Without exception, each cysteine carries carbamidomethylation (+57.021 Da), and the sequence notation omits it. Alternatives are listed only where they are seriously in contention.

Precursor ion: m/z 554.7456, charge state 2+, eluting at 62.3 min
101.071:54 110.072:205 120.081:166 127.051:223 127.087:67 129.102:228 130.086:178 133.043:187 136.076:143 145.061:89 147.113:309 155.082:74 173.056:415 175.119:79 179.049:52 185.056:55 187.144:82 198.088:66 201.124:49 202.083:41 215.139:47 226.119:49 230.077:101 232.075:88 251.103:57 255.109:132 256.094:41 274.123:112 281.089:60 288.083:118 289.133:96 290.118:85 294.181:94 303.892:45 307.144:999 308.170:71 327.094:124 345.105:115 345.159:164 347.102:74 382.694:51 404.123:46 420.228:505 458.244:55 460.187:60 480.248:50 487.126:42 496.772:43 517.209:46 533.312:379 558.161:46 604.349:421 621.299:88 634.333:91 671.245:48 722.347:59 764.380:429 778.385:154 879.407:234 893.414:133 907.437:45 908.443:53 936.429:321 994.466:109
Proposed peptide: GN(+0.98)GDCALLCK [very strong, 99%]
Elemental formula: C43H73N13O17S2 | Precursor error: +7.0 ppm | Matched intensity: 69% | Protein match: Repetin (RPTN, Q6XPR3) | Residues: 21-30 | Species: Homo sapiens | Neutral mass: 1107.477 Da | Order not fixed by the main ion series: G1-N2
Fragment assignments:
101.071 54 none
110.072 205 none
120.081 166 none
127.051 223 none
127.087 67 none
129.102 228 y1-H2O+
130.086 178 y1-NH3+
133.043 187 imm C(cam)
136.076 143 none
145.061 89 a2+
147.113 309 y1+
155.082 74 none
173.056 415 b2+
175.119 79 none
179.049 52 none
185.056 55 none
187.144 82 none
198.088 66 none
201.124 49 none
202.083 41 a3+
215.139 47 none
226.119 49 none
230.077 101 b3+
232.075 88 CA internal
251.103 57 none
255.109 132 none
256.094 41 none
274.123 112 LC internal
281.089 60 none
288.083 118 N(+0.98)GD internal
289.133 96 y2-H2O+
290.118 85 y2-NH3+
294.181 94 none
303.892 45 none
307.144 999 y2+
308.170 71 none
327.094 124 b4-H2O+
345.105 115 b4+
345.159 164 CAL internal
347.102 74 DCA internal
382.694 51 y6++
404.123 46 GDCA internal
420.228 505 y3+
458.244 55 CALL internal
460.187 60 DCAL internal
480.248 50 none
487.126 42 b5-H2O+
496.772 43 none
517.209 46 none
533.312 379 y4+
558.161 46 b6-H2O+
604.349 421 y5+
621.299 88 none
634.333 91 none
671.245 48 b7-H2O+
722.347 59 none
764.380 429 y6+
778.385 154 none
879.407 234 y7+
893.414 133 none
907.437 45 none
908.443 53 none
936.429 321 y8+
994.466 109 none

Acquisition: Material from Homo sapiens was analysed. The sample: material: stimulated saliva; extract: LysC and trypsin digest; method: nano-LC C18 reversed phase, Q Exactive HF, top12 DDA HCD. Digested with trypsin. Fragmentation by HCD.